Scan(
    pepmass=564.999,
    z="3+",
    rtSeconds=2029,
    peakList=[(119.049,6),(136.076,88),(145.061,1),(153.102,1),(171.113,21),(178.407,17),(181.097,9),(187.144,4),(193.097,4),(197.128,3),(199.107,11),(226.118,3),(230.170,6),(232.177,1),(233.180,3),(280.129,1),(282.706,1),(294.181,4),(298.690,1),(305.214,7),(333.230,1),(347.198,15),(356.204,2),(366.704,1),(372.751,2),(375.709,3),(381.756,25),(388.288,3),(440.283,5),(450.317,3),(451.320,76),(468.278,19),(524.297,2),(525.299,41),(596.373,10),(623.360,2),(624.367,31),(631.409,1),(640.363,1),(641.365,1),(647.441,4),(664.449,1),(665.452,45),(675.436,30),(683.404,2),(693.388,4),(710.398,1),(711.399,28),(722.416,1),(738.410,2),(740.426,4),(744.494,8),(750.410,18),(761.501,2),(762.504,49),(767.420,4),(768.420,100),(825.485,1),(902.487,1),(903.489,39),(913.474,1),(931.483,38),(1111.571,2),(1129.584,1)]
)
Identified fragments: y1 at 451.32, y2 2+ at 282.71, y3 at 665.45, y3 2+ at 333.23, y4 at 762.50, y4 2+ at 381.76, b1 at 468.28, b2 at 525.30, b3 at 624.37, b4 at 711.40, b5 at 768.42, b6 at 931.48, b8 at 1129.58, y3-H2O at 647.44, y4-H2O at 744.49, y4-H2O 2+ at 372.75, b4-H2O at 693.39, b5-H2O at 750.41, b6-H2O at 913.47, b8-H2O at 1111.57, a1 at 440.28, a3 at 596.37, a4 at 683.40, a5 at 740.43, a6 at 903.49, int SG at 145.06, int PT-CO at 171.11, int PT-H2O at 181.10, int PT at 199.11, imm Y at 136.08, tag ion at 305.21
Proposed peptide: (+304.21)-YGVSGYPTLK(+304.21) (secure, 99%)
PTMs: a TMTpro tag on the N-terminus and a TMTpro tag on K10
Intensity explained: 84%
Protein's organism: Homo sapiens
Residues whose order the peaks leave open: none

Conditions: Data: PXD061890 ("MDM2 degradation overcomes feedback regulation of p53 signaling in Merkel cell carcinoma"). Sampled organism(s): Homo sapiens. Proteolytic enzyme: trypsin. Fragmentation was carried out by HCD, with Orbitrap Fusion Lumos as the instrument.